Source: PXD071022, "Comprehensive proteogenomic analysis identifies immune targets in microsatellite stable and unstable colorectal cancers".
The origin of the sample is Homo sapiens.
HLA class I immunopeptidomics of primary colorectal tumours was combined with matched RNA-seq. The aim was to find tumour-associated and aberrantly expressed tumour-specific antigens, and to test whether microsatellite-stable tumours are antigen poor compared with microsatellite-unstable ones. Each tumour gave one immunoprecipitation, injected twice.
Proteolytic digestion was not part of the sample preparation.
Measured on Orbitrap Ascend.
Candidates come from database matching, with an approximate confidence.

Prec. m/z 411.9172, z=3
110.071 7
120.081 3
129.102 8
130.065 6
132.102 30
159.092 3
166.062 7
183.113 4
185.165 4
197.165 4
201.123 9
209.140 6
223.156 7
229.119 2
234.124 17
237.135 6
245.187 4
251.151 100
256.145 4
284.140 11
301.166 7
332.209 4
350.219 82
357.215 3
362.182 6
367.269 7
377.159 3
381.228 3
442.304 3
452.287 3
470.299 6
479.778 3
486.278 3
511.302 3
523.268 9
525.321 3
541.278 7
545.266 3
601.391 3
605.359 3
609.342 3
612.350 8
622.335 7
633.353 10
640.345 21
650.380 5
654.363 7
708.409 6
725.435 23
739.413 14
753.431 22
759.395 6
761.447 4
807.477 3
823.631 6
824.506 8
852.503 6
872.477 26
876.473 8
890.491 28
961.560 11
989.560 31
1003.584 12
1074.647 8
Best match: LHVPWKEVLL (99%)
Mods: none; Elemental formula: C61H96N14O13; Explained intensity: 67%; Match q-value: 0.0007; Organism: Homo sapiens; Observed mass: 1232.730 Da
Explained peaks:
| m/z | ion |
|---|---|
| 132.102 | y1 |
| 245.187 | y2 |
| 601.391 | y5 |
| 251.151 | b2 |
| 350.219 | b3 |
| 633.353 | b5 |
| 761.447 | b6 |
| 381.228 | b6++ |
| 890.491 | b7 |
| 989.560 | b8 |
| 332.209 | b3-H2O |
| 872.477 | b7-H2O |
| 486.278 | b8-H2O++ |
| 223.156 | a2 |
| 605.359 | a5 |
| 961.560 | a8 |
| 201.123 | internal EV-CO |
| 209.140 | internal HV-CO |
| 229.119 | internal EV |
| 237.135 | internal HV |
| 256.145 | internal PW-CO |
| 284.140 | internal PW |
| 357.215 | internal KEV |
| 470.299 | internal KEVL |
| 511.302 | internal VPWK |
| 541.278 | internal PWKE |
| 640.345 | internal PWKEV |
| 753.431 | internal PWKEVL |
| 110.071 | imm. H |
| 159.092 | imm. W |